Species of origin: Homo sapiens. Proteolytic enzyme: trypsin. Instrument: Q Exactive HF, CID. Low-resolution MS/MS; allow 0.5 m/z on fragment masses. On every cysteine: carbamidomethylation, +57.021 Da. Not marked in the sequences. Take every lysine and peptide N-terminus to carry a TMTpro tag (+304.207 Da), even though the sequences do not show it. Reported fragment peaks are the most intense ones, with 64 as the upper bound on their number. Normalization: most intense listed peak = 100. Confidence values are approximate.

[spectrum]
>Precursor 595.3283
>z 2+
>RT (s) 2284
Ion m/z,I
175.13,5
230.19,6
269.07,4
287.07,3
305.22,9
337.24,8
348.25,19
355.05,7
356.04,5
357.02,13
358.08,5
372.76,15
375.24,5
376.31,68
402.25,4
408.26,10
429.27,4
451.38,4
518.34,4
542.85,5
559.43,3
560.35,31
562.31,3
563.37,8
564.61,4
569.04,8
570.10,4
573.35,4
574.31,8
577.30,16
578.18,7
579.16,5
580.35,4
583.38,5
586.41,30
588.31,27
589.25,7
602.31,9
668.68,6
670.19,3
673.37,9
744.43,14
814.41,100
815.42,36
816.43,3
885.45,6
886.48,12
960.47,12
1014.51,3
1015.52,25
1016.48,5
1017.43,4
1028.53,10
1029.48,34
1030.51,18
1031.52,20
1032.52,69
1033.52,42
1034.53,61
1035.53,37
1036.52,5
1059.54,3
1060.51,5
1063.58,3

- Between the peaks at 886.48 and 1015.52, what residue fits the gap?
  They sit 129.04 apart, and that matches glutamate (E) (residue mass 129.04).

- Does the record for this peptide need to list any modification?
  No, none.

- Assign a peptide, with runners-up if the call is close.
  APEAAAAER
P(correct): 99%
Lower-ranked matches: none found

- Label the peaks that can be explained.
  y1 175.13
y2-NH3 287.07
a1 348.25
y3 375.24
b1 376.31
y4-NH3 429.27
a3 574.31
prec-H2O++ 586.41
y6 588.31
y6 isotope 589.25
b3 602.31
b4 673.37
b5 744.43
y8 814.41
b7 886.48
b8 1015.52
b8 isotope 1016.48

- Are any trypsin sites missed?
  None.